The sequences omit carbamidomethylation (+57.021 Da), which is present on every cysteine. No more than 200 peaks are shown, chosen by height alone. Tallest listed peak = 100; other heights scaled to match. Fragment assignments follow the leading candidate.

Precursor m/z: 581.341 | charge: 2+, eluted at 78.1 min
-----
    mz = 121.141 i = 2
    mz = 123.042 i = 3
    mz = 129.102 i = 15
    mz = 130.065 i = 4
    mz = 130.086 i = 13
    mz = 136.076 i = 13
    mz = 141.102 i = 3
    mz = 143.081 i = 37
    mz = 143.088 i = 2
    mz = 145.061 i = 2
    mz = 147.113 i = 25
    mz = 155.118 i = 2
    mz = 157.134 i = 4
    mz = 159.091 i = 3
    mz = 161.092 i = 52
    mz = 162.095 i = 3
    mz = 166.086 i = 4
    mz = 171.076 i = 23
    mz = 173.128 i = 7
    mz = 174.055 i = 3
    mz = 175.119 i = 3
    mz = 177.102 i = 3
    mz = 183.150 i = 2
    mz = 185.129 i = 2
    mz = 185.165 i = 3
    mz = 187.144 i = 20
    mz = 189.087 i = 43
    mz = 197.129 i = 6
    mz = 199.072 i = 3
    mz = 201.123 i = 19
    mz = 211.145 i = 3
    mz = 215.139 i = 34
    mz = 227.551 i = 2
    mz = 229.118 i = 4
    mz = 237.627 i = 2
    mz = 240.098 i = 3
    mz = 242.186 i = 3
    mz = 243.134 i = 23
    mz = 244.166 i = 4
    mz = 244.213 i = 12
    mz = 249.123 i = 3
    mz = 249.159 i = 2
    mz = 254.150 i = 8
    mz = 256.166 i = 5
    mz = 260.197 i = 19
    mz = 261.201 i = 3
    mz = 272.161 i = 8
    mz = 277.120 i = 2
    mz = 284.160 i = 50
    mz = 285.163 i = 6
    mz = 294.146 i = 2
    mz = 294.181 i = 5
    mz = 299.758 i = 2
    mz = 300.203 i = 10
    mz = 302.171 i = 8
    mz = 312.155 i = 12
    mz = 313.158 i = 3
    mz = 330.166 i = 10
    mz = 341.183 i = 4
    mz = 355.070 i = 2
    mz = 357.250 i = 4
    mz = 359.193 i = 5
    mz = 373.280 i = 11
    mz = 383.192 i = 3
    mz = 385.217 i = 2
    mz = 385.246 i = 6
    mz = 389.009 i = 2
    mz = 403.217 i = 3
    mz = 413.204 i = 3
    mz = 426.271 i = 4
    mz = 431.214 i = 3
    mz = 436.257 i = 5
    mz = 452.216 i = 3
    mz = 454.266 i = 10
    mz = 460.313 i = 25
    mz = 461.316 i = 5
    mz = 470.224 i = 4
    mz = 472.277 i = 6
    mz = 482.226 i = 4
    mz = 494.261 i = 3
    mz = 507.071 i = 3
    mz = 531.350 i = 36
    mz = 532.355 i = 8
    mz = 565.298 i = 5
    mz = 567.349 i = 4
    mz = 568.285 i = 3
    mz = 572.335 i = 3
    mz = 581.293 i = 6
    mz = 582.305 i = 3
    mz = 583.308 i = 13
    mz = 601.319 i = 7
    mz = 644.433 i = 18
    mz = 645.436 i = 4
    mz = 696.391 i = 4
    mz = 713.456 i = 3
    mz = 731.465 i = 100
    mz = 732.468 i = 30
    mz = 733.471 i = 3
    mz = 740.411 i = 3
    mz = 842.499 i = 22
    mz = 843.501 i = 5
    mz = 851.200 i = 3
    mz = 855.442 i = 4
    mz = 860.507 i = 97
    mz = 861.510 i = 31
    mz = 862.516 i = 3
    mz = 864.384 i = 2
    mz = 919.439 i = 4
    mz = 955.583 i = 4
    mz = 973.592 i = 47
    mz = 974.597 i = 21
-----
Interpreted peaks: 147.113 [y1], 260.197 [y2], 373.280 [y3], 460.313 [y4], 531.350 [y5], 644.433 [y6], 731.465 [y7], 860.507 [y8], 973.592 [y9], 189.087 [b2], 302.171 [b3], 431.214 [b4], 129.102 [y1-H2O], 130.086 [y1-NH3], 242.186 [y2-H2O], 713.456 [y7-H2O], 842.499 [y8-H2O], 955.583 [y9-H2O], 171.076 [b2-H2O], 284.160 [b3-H2O], 413.204 [b4-H2O], 161.092 [a2], 403.217 [a4], 572.335 [p-H2O^2], 157.134 [internal-IA-CO], 173.128 [internal-SI-CO], 185.129 [internal-IA], 187.144 [internal-TL-CO], 197.129 [internal-TL-H2O], 201.123 [internal-SI], 215.139 [internal-TL], 243.134 [internal-LE], 254.150 [internal-SIA-H2O], 272.161 [internal-SIA], 312.155 [internal-LES-H2O], 330.166 [internal-LES], 359.193 [internal-SIAS], 385.246 [internal-IASL], 162.095 [a2 13C], 261.201 [y2 13C], 285.163 [b3-H2O 13C], 313.158 [internal-LES-H2O 13C], 461.316 [y4 13C], 532.355 [y5 13C], 645.436 [y6 13C], 732.468 [y7 13C], 733.471 [y7 13C2], 843.501 [y8-H2O 13C], 861.510 [y8 13C], 862.516 [y8 13C2], 974.597 [y9 13C]
Possible peptides:
1. STLESIASLLK (99%)
Modifications: none | Calculated monoisotopic mass: 1160.6653 Da | Observed mass: 1160.667 Da

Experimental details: The sample was sourced from Entamoeba histolytica HM-1:IMSS. Sample conditions: strain: HM-1:IMSS; material: trophozoites; genotype: empty vector (pEhEx-HA mock); treatment: DSP crosslinking; medium: BIS medium; extract: anti-HA co-immunoprecipitation eluate. Enzymatic digestion was performed using trypsin. Recorded on Orbitrap Fusion Lumos.